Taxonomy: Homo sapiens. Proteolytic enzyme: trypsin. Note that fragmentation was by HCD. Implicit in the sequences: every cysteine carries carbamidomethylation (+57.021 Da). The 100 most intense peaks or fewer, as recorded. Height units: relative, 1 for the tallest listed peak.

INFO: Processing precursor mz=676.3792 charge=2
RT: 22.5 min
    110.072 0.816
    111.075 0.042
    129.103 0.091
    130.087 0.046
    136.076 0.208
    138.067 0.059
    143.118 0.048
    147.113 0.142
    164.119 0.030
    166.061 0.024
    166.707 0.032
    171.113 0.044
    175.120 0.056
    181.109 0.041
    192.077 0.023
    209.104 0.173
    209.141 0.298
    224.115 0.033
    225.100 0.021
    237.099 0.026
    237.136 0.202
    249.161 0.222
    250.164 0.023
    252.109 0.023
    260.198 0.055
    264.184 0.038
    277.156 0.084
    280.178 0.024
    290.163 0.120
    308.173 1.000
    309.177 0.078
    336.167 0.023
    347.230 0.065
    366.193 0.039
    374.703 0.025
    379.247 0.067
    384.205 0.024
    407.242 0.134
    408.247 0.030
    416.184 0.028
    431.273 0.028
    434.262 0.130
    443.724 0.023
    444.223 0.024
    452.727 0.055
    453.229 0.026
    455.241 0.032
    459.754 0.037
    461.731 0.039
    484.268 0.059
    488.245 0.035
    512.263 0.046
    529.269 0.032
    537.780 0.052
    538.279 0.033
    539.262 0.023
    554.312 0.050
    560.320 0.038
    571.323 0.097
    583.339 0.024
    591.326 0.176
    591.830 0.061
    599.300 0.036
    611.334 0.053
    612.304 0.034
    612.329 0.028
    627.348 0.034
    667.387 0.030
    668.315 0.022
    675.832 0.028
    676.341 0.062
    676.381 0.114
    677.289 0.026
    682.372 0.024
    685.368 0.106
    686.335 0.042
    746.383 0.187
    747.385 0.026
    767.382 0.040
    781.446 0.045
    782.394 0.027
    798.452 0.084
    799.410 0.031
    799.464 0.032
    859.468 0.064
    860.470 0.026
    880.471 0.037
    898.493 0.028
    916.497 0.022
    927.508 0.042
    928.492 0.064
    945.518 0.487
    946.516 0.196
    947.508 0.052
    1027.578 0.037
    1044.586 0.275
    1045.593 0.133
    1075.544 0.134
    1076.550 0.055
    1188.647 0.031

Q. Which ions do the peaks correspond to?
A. 147.113 y1 +K | 260.198 y2 +L | 347.230 y3 +S | 434.262 y4 +S | 571.323 y5 +H | 685.368 y6 +N | 798.452 y7 +L | 945.518 y8 +F | 1044.586 y9 +V | 591.326 y10++ +H | 171.113 b2 +VA | 308.173 b3 +H | 407.242 b4 +V | 554.312 b5 +F | 781.446 b7 +LN | 459.754 b8++ +H | 129.103 y1-H2O | 130.087 y1-NH3 | 927.508 y8-H2O | 928.492 y8-NH3 | 290.163 b3-H2O | 1075.544 b10-NH3 | 537.780 b10-H2O++ | 143.118 a2 | 280.178 a3 | 379.247 a4 | 676.381 prec++ | 181.109 int AH-CO | 209.104 int AH | 209.141 int HV-CO | 224.115 int NH-CO | 225.100 int HS | 237.136 int HV | 252.109 int NH | 384.205 int HVF | 455.241 int AHVF | 512.263 int FLNH | 110.072 imm H | 111.075 imm H isotope | 309.177 b3 isotope | 408.247 b4 isotope | 538.279 b10-H2O++ isotope | 591.830 y10++ isotope | 946.516 y8 isotope | 1045.593 y9 isotope | 1076.550 b10-NH3 isotope

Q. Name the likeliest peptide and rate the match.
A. VAHVFLNHSSLK
Assignment confidence: firm, 99%

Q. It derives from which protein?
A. Long-chain fatty acid transport protein 6 (SLC27A6, Q9Y2P4), residues 92 to 103.